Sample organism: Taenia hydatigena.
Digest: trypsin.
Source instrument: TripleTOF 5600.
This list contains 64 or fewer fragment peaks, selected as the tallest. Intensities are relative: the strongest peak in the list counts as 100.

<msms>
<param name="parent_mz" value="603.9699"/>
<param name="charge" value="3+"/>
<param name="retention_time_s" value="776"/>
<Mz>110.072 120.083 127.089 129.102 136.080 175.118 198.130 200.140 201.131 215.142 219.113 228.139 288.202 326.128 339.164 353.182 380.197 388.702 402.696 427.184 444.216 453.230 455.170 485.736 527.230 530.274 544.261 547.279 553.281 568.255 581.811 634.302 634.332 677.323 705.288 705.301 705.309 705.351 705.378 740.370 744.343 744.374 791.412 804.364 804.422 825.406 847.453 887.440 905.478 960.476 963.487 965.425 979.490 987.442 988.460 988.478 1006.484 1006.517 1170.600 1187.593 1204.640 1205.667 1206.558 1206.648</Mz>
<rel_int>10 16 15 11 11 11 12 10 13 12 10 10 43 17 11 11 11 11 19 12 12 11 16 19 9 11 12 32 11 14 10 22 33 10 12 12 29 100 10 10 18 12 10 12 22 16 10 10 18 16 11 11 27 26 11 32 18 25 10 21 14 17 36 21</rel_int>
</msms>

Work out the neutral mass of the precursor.
1808.888 Da [(m/z − 1.00728) × 3].

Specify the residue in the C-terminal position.
Arginine [R].

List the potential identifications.
GMHELHVTTVASGSDLR
P(correct): 99%

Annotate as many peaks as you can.
110.07 [Imm-H]; 175.12 [y1]; 288.20 [y2]; 326.13 [b3]; 353.18 [y7^2]; 402.70 [b7^2]; 444.22 [b8-18^2]; 453.23 [y9^2]; 455.17 [b4]; 544.26 [b10-18^2]; 547.28 [y5]; 553.28 [b10^2]; 568.26 [b5]; 677.32 [a6]; 705.31 [b6]; 705.35 [y7]; 804.42 [y8]; 905.48 [y9]; 988.46 [b9-18]; 1006.48 [b9]; 1006.52 [y10]

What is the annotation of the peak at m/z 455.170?
What appears at m/z 455.170 is b4, namely the first 4 residues (GMHE), charge 1+.

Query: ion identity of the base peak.
At m/z 705.351: y7, corresponding to the last 7 residues (ASGSDLR), charge 1+.

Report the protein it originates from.
Filamin-A (TcWFU_007793, A0ABR4QS61, Taenia crassiceps), residues 1900 to 1916.